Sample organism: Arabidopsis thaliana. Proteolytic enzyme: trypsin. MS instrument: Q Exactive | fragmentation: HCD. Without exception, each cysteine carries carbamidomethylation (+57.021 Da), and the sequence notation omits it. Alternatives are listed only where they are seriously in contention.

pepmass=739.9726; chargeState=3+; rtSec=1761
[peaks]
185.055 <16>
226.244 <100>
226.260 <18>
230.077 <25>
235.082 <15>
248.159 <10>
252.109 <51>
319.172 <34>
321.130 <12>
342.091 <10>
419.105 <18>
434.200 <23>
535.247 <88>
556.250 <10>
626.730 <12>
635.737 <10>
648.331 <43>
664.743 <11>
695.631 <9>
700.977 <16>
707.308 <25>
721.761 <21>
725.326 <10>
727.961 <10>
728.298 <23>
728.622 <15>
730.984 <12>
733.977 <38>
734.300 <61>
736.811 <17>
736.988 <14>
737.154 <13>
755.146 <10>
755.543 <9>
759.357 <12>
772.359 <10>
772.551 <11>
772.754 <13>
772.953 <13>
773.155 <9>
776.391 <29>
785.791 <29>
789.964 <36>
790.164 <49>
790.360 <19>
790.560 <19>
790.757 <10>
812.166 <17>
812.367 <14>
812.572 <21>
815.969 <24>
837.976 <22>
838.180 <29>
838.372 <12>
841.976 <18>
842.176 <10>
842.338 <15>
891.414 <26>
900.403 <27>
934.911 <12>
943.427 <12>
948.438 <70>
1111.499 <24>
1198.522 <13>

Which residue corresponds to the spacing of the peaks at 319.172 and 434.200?
Gap: 115.028 | Match: aspartate (D) | Residue mass: 115.027

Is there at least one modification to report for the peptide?
Affirmative: phosphorylation on S3.

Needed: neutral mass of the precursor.
(m/z − 1.00728) × 3 = 2216.896 Da.

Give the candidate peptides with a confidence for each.
NHS(+79.97)PSKDSSSYGDQITDSGR
Est. probability: 99%

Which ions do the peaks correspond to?
535.25 y5; 948.44 y9; 734.30 parent-NH3 3+; 252.11 b2; 648.33 y6; 733.98 parent-H2O 3+; 319.17 y3; 776.39 y7; 785.79 b14 2+; 900.40 y17 2+; 891.41 y8; 707.31 parent-H3PO4 3+; 1111.50 y10; 434.20 y4; 721.76 b13 2+; 419.11 b3; 736.81 b14-H3PO4 2+; 235.08 b2-NH3; 842.34 b15 2+; 1198.52 y11; 759.36 y7-NH3; 626.73 b11-H2O 2+; 321.13 b3-H3PO4; 934.91 y18-H3PO4 2+; 635.74 b11 2+; 556.25 y10 2+

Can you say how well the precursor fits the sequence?
Error in ppm: -0.5 (calculated m/z 739.9730).

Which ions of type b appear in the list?
b2, b3, b11, b13, b14 and b15.